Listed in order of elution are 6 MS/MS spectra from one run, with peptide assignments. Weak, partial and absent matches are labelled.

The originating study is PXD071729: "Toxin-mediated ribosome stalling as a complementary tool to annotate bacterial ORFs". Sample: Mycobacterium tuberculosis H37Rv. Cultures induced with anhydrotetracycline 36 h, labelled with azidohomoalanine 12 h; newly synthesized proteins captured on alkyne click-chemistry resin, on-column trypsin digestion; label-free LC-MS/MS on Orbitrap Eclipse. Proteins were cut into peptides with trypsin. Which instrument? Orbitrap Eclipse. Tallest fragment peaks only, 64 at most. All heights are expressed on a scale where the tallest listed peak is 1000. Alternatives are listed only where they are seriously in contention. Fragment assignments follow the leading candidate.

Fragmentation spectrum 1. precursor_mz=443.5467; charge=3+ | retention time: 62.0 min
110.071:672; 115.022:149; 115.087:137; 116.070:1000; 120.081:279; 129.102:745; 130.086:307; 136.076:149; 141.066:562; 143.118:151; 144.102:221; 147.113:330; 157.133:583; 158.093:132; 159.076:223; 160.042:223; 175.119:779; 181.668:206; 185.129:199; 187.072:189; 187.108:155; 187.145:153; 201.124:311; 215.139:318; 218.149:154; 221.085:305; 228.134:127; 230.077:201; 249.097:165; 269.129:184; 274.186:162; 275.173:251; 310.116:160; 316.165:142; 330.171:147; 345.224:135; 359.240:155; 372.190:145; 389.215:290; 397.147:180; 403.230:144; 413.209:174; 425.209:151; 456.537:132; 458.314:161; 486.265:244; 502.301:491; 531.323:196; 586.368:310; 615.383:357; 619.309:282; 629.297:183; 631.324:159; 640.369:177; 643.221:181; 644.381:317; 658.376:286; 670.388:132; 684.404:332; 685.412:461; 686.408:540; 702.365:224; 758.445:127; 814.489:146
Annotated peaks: 147.113: y1 +K | 218.149: y2 +A | 275.173: y3 +G | 389.215: y4 +N | 502.301: y5 +L | 615.383: y6 +I | 629.297: y11(2+) | 187.072: b2 +AD | 129.102: y1-H2O | 130.086: y1-NH3 | 201.124: y2-NH3 | 372.190: y4-NH3 | 159.076: a2 | 310.116: internal GDH | 110.071: imm(H)
Possible sequences:
#1 ADGDHW(+31.99)ILNGAK (confidence 85%)
Modified residues: dioxidation on W6 | Share of listed intensity explained: 28%

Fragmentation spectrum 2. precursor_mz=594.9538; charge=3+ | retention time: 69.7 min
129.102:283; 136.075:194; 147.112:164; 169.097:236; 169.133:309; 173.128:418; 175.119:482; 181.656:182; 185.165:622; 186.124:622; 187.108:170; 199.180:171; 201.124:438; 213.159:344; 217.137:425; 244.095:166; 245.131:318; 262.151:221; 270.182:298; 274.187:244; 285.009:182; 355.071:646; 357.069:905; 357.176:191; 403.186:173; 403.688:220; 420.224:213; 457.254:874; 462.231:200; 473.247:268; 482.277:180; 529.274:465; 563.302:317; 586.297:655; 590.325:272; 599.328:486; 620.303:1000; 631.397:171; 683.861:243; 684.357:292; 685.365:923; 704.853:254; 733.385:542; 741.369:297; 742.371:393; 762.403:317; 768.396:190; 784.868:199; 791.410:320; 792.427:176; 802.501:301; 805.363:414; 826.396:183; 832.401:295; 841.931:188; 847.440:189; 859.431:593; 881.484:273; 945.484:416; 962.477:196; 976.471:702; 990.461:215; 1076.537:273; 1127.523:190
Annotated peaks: 175.119: y1 +R | 859.431: y8 | 990.461: y9 +M | 1127.523: y10 +H | 704.853: y13(2+) +PAL | 784.868: y14(2+) +C(+57.02) | 186.124: a2
Possible sequences:
#1 NVC(+57.02)PALHMPLQSGSDR via the M+1 peak (confidence 85%)
Modified residues: carbamidomethylation on C3 | Share of listed intensity explained: 11%

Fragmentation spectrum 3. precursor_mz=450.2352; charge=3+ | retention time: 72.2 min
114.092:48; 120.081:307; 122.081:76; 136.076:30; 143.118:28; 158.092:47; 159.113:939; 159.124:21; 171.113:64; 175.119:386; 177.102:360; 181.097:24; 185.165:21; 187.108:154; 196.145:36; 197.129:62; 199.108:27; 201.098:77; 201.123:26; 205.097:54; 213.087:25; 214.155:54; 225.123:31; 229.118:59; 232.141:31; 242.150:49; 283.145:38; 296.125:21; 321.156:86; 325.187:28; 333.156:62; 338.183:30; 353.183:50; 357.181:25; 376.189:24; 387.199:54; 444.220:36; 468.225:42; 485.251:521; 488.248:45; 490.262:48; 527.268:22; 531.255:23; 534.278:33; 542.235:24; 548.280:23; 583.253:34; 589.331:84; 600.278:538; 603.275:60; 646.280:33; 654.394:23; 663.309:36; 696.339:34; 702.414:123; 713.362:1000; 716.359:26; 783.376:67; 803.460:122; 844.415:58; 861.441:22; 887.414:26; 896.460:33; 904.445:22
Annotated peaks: 175.119: y1 +R | 589.331: y5 | 488.248: y8(2+) +RDD | 158.092: y1-NH3 | 197.129: b2-H2O | 444.220: p-NH3(3+)
Possible sequences:
#1 LTSARDDLETAR via the M+1 peak (confidence 35%)

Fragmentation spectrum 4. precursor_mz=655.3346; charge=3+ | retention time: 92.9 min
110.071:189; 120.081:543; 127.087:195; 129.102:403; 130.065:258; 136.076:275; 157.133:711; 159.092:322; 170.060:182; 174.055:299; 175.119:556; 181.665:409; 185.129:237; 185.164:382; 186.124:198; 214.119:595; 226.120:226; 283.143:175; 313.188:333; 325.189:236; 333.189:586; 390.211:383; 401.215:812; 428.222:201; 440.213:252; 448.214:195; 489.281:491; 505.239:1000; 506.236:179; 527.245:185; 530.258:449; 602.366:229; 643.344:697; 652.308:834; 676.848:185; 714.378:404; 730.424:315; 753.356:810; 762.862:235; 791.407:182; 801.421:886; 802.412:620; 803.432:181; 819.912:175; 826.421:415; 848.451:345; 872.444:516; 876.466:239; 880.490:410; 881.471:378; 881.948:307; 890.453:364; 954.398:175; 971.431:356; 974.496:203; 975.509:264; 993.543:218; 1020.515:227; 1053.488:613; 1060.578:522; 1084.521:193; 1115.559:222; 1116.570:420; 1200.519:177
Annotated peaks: 175.119: y1 +R | 333.189: y3 +TG | 448.214: y4 +D | 505.239: y5 +G | 652.308: y6 +F | 753.356: y7 +T | 971.431: y8 +W(+31.99) | 1084.521: y9 +L | 826.421: y14(2+) | 214.119: b2 +VN | 313.188: b3 +V | 880.490: b8 | 954.398: y8-NH3 | 325.189: b6-NH3(2+) | 186.124: a2 | 440.213: internal PQVD | 120.081: imm(F) | 159.092: imm(W)
Possible sequences:
#1 VNVKPQVDLW(+31.99)TFGDTGR (confidence 90%)
Modified residues: dioxidation on W10 | Share of listed intensity explained: 34%

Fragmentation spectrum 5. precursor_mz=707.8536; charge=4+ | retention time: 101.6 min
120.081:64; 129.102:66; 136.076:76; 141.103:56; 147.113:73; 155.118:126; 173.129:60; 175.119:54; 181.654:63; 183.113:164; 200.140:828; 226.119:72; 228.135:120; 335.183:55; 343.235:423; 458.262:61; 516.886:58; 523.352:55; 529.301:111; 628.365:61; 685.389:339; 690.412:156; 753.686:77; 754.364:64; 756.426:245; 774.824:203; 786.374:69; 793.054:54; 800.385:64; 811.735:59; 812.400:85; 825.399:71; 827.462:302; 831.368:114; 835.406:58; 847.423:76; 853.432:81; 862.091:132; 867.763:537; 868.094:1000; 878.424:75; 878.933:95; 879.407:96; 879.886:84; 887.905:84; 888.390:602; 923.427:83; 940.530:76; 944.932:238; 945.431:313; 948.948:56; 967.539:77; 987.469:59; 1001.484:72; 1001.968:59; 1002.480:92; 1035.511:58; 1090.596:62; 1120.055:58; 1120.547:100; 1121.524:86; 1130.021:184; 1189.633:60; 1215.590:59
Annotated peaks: 147.113: y1 +K | 343.235: y3 +PV | 458.262: y4 +D | 529.301: y5 +A | 628.365: y6 +V | 685.389: y7 +G | 756.426: y8 +A | 827.462: y9 +A | 878.424: y17(2+) | 1120.055: y22(2+) | 811.735: y24(3+) +GH | 835.406: y25(3+) +A | 867.763: y26(3+) +P | 228.135: b2 +NL | 888.390: b17(2+) | 944.932: b18(2+) +L | 1001.484: b19(2+) +L | 129.102: y1-H2O | 879.886: b17-NH3(2+) | 200.140: a2 | 226.119: internal PAG | 136.076: imm(Y) | 868.094: y26(3+) M+1 | 878.933: y17(2+) M+1 | 945.431: b18(2+) M+1 | 1120.547: y22(2+) M+1
Possible sequences:
#1 NLPAGHGLNAQTGVYEDLLAAGVADPVK and a calcium ion in place of two protons (+37.947 Da), position not fixed by the fragments (confidence 90%)

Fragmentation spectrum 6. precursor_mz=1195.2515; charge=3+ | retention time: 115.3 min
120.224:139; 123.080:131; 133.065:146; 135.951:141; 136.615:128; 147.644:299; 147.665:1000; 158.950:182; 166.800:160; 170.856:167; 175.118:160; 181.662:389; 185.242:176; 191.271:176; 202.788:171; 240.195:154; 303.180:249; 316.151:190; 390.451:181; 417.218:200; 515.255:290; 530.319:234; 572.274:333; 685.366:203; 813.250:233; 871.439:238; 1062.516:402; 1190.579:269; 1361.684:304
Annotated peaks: 175.118: y1 +R | 303.180: y3 +GA | 515.255: y5 +PD | 572.274: y6 +G | 685.366: y7 +L | 1062.516: y10 +FTE | 1190.579: y11 +Q
Possible sequences:
#1 MQPSPDSPAPLNVTVPFDSELGLQFTELGPDGAR via the M+1 peak (confidence 55%)